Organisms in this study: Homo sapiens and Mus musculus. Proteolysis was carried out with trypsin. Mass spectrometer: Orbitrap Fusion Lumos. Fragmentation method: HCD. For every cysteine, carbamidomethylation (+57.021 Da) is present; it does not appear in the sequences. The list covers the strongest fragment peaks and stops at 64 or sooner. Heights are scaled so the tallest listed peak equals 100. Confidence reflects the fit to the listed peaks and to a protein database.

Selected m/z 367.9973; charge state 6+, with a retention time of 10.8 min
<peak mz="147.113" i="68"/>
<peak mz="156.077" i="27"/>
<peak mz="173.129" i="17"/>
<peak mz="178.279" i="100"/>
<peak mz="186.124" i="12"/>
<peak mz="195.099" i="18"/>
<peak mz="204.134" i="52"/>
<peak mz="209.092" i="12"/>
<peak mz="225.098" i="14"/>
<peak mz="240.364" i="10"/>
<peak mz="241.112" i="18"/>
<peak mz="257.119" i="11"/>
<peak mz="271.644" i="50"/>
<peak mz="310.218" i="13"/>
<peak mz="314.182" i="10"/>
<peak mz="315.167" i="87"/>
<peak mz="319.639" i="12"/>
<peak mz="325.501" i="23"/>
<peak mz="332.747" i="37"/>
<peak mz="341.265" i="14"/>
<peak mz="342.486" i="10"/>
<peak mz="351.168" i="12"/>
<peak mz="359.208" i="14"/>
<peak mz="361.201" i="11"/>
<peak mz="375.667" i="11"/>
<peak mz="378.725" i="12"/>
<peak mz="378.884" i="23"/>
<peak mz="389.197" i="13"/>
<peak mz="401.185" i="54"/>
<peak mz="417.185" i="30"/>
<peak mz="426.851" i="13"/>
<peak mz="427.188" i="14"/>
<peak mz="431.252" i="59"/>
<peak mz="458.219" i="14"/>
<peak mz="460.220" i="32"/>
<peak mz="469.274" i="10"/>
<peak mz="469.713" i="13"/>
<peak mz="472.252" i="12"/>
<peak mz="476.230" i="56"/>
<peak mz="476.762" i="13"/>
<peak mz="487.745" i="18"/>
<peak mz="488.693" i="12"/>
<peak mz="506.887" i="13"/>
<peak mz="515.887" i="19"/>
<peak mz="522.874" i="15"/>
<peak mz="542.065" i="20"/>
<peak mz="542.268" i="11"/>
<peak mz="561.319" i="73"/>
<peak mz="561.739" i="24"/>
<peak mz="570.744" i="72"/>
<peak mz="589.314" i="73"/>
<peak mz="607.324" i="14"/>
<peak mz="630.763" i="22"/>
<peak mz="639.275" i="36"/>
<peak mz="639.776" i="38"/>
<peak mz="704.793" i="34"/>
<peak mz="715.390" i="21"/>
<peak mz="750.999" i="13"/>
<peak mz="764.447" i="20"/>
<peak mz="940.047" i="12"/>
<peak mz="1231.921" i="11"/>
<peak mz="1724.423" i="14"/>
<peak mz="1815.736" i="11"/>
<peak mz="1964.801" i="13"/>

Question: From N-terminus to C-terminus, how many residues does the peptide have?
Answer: It has 18 residues.

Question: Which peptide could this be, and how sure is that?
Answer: RRNDSGDHSDHMHYYQGK (almost certain, 99%)

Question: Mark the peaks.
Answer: 147.113 y1+, 186.124 y2-H2O+, 204.134 y2+, 271.644 b4++, 314.182 y3-H2O+, 315.167 y3-NH3+, 342.486 b9+++, 401.185 b7++, 469.713 b8++, 515.887 b13+++, 561.739 b10-H2O++, 570.744 b10++, 630.763 b11-NH3++, 639.275 b11++, 639.776 b11++ isotope, 704.793 b12++

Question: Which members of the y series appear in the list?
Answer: y1 and y2.